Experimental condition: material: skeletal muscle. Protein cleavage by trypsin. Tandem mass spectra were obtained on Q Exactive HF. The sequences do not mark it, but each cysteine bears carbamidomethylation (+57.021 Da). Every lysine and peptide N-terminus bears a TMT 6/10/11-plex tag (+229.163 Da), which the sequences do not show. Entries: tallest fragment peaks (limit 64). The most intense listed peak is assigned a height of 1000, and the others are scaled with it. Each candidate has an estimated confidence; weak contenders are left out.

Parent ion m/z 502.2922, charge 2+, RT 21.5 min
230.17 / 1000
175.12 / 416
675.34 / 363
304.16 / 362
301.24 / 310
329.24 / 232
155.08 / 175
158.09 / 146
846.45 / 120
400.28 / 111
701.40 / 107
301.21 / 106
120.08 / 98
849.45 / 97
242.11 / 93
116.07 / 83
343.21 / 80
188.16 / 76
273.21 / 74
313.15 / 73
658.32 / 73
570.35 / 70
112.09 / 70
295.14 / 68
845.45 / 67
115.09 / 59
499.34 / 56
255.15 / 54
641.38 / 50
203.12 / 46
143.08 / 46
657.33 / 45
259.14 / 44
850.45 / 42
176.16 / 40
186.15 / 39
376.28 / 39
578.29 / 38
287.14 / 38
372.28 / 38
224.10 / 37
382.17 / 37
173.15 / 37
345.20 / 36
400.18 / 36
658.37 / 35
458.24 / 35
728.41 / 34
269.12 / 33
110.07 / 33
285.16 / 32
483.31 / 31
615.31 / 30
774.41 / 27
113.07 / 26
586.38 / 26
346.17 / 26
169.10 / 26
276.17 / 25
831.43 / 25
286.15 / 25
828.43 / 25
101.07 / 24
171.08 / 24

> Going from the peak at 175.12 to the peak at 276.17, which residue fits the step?
Gap: 101.05 | Match: threonine (T) | Residue mass: 101.05

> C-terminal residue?
Arginine, symbol R.

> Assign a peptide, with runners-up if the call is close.
VPGSASTR
Reliability: very strong, 99%
Lower-ranked matches: n/a

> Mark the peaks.
mz,ion
112.09,R-NH3 immonium
158.09,y1-NH3
175.12,y1
224.10,internal-PGS-H2O
230.17,whole tag
242.11,internal-PGS
259.14,y2-NH3
276.17,y2
301.24,a1
313.15,internal-PGSA
329.24,b1
346.17,y3-NH3
400.18,internal-PGSAS
483.31,b3
570.35,b4
578.29,y6
641.38,b5
657.33,y7-H2O
658.32,y7-NH3
675.34,y7
728.41,b6

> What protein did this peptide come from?
Methionine--tRNA ligase, mitochondrial (Mars2, Q499X9), residues 73 to 80.

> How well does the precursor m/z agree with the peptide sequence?
m/z calculated: 502.2903. Resulting error: +3.7 ppm.

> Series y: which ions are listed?
y1, y2, y6 and y7.

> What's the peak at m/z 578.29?
Peak at m/z 578.29, assigned y6: the last 6 residues (GSASTR), charge 1+.